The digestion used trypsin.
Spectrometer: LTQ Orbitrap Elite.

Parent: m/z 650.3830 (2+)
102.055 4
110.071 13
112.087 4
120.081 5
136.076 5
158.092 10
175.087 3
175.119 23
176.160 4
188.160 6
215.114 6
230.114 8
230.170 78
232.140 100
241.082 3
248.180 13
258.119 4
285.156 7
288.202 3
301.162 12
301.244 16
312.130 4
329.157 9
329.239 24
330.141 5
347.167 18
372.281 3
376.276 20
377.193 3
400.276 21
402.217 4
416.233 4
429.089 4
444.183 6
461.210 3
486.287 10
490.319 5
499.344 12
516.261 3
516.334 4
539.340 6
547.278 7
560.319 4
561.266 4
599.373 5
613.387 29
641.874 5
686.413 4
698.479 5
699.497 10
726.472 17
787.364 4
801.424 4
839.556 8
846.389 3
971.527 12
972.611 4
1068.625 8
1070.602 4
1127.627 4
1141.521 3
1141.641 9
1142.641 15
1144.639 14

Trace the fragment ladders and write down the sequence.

The precursor, m/z 650.3830 with charge state 2+, has neutral mass 1298.751 Da.

Series: y; read from: C-terminus; start: water plus a proton (19.018):
y1 175.119: +156.101 = R
y2 232.140: +57.021 = G
y3 347.167: +115.027 = tentatively D
y4 461.210: +114.043 = N
y(n) 801.424: +340.214 = a gap, left open
y(n) 971.527: +170.103 = a gap that could be A + V, or G + L/I
From the last y ion up to MH+: 328.23 = V with the terminal +229.16

b ladder, read from the N-terminal end, beginning with a proton (1.007):
b1 329.239: +328.232 = V with the terminal +229.16
b2 400.276: +71.037 = A
b3 499.344: +99.068 = V
b4 613.387: +114.043 = N
b5 726.472: +113.085 = L/I
b6 839.556: +113.084 = L/I
b8 1068.625: +229.069 = a gap that could be D + N
Mass difference, last b ion to MH+ minus H2O: 213.12 = a gap that could be G + R, or N + V

Partial sequence: [+229.1629]-VAVNLLN[115.027]GR. Any L could be I.

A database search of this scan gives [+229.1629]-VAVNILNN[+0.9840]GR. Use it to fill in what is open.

The gap of 115.027 is N[+0.9840], calculated 115.027.
The peptide's calculated mass is 1298.751 Da.

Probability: 0.99
Assignments:
| m/z | ion |
|---|---|
| 232.140 | y2+ |
| 230.170 | cleaved tag |
| 613.387 | b4+ |
| 329.239 | b1+ |
| 175.119 | y1+ |
| 400.276 | b2+ |
| 347.167 | y3+ |
| 726.472 | b5+ |
| 301.244 | a1+ |
| 499.344 | b3+ |
| 971.527 | y9+ |
| 158.092 | y1-NH3+ |
| 329.157 | y3-H2O+ |
| 839.556 | b6+ |
| 1068.625 | b8+ |
| 285.156 | internal AVN |
| 215.114 | y2-NH3+ |
| 444.183 | y4-NH3+ |
| 698.479 | a5+ |
| 641.874 | parent-NH3++ |
| 330.141 | y3-NH3+ |
| 112.087 | Imm-R-NH3 |
| 801.424 | y7+ |
| 461.210 | y4+ |
| 372.281 | a2+ |